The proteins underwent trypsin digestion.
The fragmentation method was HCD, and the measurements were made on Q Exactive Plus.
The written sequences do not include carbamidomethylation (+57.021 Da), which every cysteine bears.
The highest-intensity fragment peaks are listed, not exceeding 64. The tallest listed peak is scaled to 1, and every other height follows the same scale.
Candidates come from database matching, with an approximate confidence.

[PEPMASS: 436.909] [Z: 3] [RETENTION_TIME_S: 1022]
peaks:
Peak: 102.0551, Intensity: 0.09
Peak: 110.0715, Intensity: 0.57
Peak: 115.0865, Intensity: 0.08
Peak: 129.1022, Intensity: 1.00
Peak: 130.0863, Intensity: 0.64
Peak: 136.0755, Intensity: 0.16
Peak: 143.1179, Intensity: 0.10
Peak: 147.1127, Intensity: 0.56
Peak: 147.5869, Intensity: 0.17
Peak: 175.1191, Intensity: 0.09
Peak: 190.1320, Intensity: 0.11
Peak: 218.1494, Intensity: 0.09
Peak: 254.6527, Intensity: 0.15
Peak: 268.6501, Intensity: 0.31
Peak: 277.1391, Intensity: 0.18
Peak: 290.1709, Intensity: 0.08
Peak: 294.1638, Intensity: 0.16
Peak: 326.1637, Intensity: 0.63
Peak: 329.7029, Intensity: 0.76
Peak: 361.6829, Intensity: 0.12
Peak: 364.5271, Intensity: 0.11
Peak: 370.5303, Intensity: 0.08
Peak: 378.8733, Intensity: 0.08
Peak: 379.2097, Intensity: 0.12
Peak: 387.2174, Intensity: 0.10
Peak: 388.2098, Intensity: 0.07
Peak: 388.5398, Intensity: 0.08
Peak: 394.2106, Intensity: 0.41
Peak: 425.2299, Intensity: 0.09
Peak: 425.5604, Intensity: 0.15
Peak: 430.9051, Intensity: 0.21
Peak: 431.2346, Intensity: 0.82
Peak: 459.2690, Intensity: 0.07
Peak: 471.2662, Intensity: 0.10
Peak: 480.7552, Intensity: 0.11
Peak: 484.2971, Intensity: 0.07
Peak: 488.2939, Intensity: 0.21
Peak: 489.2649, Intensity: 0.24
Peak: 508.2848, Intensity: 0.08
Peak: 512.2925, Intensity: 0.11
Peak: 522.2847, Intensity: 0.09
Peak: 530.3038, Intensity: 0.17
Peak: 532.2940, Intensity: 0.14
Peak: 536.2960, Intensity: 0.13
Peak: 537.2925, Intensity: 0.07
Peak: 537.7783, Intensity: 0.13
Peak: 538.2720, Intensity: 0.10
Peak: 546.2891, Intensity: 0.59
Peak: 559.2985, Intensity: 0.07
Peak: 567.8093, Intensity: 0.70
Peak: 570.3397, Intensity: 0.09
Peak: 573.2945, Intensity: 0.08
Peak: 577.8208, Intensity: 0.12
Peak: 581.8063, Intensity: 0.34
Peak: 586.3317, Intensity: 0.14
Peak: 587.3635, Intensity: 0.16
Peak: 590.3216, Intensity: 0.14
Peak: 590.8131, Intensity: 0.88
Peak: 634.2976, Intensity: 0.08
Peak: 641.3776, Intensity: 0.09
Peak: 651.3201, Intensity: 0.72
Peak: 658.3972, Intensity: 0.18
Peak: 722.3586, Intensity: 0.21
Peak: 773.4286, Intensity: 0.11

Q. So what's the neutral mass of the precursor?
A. The expression (m/z − 1.00728) × 3 evaluates to 1307.705 Da.

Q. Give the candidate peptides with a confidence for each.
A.
1. HRIEDAVRNAK (99%)

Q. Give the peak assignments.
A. 129.1022 -> y1-H2O | 431.2346 -> precursor-NH3+++ | 329.7029 -> y6++ | 651.3201 -> b5 | 130.0863 -> y1-NH3 | 326.1637 -> b5++ | 546.2891 -> b9++ | 110.0715 -> Imm-H | 147.1127 -> y1 | 581.8063 -> b10++ | 268.6501 -> b4++ | 489.2649 -> b8++ | 722.3586 -> b6 | 488.2939 -> y4 | 430.9051 -> precursor-H2O+++ | 277.1391 -> b2-NH3 | 658.3972 -> y6 | 147.5869 -> b2++ | 294.1638 -> b2 | 587.3635 -> y5 | 586.3317 -> y10++ | 537.7783 -> b9-NH3++ | 536.2960 -> b4 | 361.6829 -> b6++ | 577.8208 -> y10-NH3++ | 480.7552 -> b8-NH3++ | 773.4286 -> y7 | 471.2662 -> y4-NH3 | 387.2174 -> y7++ | 641.3776 -> y6-NH3 | 102.0551 -> Imm-E | 570.3397 -> y5-NH3 | 218.1494 -> y2 | 634.2976 -> b5-NH3 | 573.2945 -> b10-NH3++ | 508.2848 -> y9++

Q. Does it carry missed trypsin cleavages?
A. The missed-cleavage count is 2, with no cut after R2 and R8.

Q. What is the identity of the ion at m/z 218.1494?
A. m/z 218.1494 is y2: the last 2 residues (AK), charge 1+.